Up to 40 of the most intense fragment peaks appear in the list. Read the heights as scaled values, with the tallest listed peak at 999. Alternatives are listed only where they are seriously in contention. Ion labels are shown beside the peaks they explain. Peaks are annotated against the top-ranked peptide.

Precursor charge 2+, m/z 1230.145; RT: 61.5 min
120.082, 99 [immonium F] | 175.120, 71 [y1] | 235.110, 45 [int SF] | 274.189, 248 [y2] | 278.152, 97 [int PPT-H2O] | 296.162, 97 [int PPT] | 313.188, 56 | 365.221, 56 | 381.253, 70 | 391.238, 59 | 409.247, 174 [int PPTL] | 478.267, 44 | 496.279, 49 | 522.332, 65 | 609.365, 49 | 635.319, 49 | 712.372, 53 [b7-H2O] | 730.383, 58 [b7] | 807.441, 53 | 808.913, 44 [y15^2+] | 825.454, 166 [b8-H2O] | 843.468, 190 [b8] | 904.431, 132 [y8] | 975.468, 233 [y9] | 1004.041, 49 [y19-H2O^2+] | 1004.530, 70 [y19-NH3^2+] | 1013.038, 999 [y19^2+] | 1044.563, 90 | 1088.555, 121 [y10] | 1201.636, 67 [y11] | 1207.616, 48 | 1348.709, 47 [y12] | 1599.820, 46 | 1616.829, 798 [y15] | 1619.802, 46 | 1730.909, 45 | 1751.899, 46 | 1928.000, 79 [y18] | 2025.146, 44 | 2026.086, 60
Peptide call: LSFSPPTLPGNFLIAGSWANDVR
Reliability: 99%
Intensity explained: 80% | Protein: mRNA export factor RAE1 (RAE1, P78406) | Position in protein: 45-67 | Organism: Homo sapiens | Measured neutral mass: 2458.275 Da

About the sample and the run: The specimen is from Homo sapiens. Which fragmentation method? HCD.